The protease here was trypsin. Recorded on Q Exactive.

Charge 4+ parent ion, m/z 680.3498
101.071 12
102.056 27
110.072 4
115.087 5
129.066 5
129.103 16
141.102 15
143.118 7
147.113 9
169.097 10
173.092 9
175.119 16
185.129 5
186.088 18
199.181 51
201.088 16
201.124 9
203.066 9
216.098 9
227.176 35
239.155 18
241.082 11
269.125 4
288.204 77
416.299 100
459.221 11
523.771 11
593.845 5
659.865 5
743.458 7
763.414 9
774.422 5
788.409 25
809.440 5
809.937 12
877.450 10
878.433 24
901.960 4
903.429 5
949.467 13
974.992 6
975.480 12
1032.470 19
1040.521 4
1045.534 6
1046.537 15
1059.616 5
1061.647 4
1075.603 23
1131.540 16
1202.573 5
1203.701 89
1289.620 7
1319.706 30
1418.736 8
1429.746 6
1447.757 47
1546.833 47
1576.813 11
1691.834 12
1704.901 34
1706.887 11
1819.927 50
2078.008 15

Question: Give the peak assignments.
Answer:
y_1	147.113
y_3	416.299
y_10	1203.701
y_11++	659.865
y_12	1447.757
y_13	1546.833
y_14++	809.440
y_15	1704.901
y_16	1819.927
y_17++	974.992
y_18	2078.008
b_2	227.176
y_1-H2O	129.103
y_10-NH3++	593.845
y_12-H2O	1429.746
y_16-NH3++	901.960
y_21-NH3++	1202.573
a_2	199.181
internal LA	185.129
internal AN	186.088
internal DS	203.066
internal NT	216.098
immonium Q	101.071
immonium E	102.056

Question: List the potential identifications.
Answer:
  ILANTQEEDSAVEDQRAFVADLRK (prob. 99%)

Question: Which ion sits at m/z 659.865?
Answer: The ion y_11++ gives the peak at m/z 659.865; it corresponds to the last 11 residues (DQRAFVADLRK), charge 2+.

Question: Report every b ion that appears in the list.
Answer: b2.